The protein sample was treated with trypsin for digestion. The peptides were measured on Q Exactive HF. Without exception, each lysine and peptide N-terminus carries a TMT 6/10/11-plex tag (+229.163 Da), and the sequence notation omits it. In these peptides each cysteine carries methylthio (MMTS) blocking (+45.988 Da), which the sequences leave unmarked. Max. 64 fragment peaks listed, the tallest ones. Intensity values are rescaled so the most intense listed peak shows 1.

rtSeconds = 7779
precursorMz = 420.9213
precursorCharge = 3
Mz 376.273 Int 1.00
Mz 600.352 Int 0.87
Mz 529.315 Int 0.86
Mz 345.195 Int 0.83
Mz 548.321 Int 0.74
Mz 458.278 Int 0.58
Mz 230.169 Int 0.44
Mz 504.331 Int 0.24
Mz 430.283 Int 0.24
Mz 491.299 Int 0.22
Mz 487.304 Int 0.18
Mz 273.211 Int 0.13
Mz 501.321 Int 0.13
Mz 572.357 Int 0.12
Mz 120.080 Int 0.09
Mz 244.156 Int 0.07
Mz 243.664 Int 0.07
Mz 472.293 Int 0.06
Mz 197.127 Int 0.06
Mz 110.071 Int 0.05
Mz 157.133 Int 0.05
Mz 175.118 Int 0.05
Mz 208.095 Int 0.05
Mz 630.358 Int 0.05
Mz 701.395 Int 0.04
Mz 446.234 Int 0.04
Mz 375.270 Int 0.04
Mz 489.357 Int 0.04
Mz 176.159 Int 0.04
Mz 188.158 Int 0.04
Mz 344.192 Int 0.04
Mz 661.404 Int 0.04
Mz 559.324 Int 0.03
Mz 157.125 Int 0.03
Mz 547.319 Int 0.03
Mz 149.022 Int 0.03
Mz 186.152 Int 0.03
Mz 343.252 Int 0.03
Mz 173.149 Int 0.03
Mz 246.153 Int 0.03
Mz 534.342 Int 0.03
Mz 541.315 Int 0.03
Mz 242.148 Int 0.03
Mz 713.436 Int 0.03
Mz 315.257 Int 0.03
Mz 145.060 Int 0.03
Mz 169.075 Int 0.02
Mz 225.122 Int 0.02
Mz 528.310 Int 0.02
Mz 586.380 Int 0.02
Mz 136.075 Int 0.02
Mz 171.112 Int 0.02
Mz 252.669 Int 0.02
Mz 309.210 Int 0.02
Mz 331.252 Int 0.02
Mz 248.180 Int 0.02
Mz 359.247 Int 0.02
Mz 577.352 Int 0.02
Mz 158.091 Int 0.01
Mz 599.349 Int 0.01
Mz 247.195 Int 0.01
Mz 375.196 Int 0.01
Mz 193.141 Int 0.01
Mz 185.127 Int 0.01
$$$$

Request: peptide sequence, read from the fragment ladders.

The precursor ion at m/z 420.9213 carries charge 3+, so its neutral mass is 1259.742 Da.

From the C-terminus, the y series, with water plus one proton (19.018) as its origin:
y1 376.273: +357.255 = K(+229.16)
y2 491.299: +115.026 = D
y3 548.321: +57.022 = G
y4 661.404: +113.083 = L/I
Between the last y ion and the whole peptide (MH+): 599.35 = residues left unassigned

b ladder, starting at 1.007 for a proton, read from the N-terminus:
b1 345.195: +344.188 = D with the terminal +229.16
b2 458.278: +113.083 = L/I
b3 529.315: +71.037 = A
b4 600.352: +71.037 = A
b5 713.436: +113.084 = L/I
Spacing between the final b ion and MH+ minus water: 529.30 = residues left unassigned

It matches DLAALGDK, which is 1259.749 Da by calculation. Note that the steps do not separate L from I.

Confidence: almost certain, 99%
Interpreted peaks: int. LA-CO = 157.133 | int. LG = 171.112 | int. LA = 185.127 | intact tag = 230.169 | int. ALG = 242.148 | y2++ = 246.153 | b1 = 345.195 | y1-NH3 = 359.247 | y1 = 376.273 | a2 = 430.283 | b2 = 458.278 | y2 = 491.299 | a3 = 501.321 | b3 = 529.315 | y3 = 548.321 | a4 = 572.357 | b4 = 600.352 | y4 = 661.404 | b5 = 713.436